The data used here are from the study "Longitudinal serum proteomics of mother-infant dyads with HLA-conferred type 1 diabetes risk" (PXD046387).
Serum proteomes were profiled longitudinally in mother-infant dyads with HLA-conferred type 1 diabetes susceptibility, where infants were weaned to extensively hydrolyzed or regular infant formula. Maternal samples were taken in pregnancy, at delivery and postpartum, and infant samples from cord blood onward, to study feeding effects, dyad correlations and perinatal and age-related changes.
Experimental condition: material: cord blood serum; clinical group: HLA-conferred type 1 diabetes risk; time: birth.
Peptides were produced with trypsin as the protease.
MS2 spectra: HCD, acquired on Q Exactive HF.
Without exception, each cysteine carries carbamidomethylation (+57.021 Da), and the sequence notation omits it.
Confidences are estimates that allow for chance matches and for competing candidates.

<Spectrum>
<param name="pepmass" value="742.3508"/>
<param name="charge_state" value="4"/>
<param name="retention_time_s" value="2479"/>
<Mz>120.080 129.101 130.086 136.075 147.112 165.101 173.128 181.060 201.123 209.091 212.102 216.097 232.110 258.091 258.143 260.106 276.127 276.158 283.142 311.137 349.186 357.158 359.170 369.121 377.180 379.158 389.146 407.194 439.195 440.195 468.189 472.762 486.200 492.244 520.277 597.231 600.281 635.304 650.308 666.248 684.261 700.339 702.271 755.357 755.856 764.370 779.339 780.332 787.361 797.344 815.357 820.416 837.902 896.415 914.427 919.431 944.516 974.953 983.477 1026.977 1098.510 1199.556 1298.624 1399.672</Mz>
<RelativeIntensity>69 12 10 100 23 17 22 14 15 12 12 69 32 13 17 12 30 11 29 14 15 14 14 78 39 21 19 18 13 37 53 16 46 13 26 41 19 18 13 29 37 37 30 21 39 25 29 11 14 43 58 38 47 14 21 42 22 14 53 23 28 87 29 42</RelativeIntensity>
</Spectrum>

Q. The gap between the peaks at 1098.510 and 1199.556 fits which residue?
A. The two peaks differ by 101.046; this matches threonine (T), residue mass 101.048.

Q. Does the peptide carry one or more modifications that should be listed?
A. No, none to report.

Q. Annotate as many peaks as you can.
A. immonium F at 120.080, y(1)-H2O+ at 129.101, y(1)-NH3+ at 130.086, immonium Y at 136.075, y(1)+ at 147.112, internal SL-CO at 173.128, internal SL at 201.123, b(2)-H2O+ at 209.091, internal SQ at 216.097, internal CV-CO at 232.110, internal PC at 258.091, y(2)-H2O+ at 258.143, internal CV at 260.106, y(2)+ at 276.158, internal YF-CO at 283.142, internal YF at 311.137, internal YGK at 349.186, internal PCV at 357.158, internal FQT-H2O at 359.170, b(3)-H2O+ at 369.121, internal FQT at 377.180, internal SQY at 379.158, internal CVE at 389.146, y(3)+ at 407.194, internal QYF at 439.195, b(4)-H2O+ at 468.189, b(4)+ at 486.200, y(8)++ at 492.244, y(4)+ at 520.277, b(5)-H2O+ at 597.231, y(10)++ at 600.281, y(5)+ at 635.304, b(6)-H2O+ at 684.261, y(12)++ at 700.339, b(6)+ at 702.271, y(13)-H2O++ at 755.357, y(13)-NH3++ at 755.856, y(13)++ at 764.370, a(7)+ at 787.361, b(7)-H2O+ at 797.344, b(7)+ at 815.357, y(7)+ at 820.416, y(14)++ at 837.902, b(8)-H2O+ at 896.415, b(8)+ at 914.427, y(15)++ at 919.431, y(16)-NH3++ at 974.953, y(8)+ at 983.477, y(17)++ at 1026.977, y(9)+ at 1098.510, y(10)+ at 1199.556, y(11)+ at 1298.624, y(12)+ at 1399.672

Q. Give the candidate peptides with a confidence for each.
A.
1. EPCVESLVSQYFQTVTDYGKDLMEK	confident

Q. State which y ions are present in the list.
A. y1, y2, y3, y4, y5, y7, y8, y9, y10, y11, y12, y13, y14, y15 and y17.

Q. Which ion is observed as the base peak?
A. Assignment for m/z 136.075: immonium Y, i.e. the immonium ion of tyrosine.

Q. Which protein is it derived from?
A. Apolipoprotein A-II (APOA2, P02652), residues 27 to 51.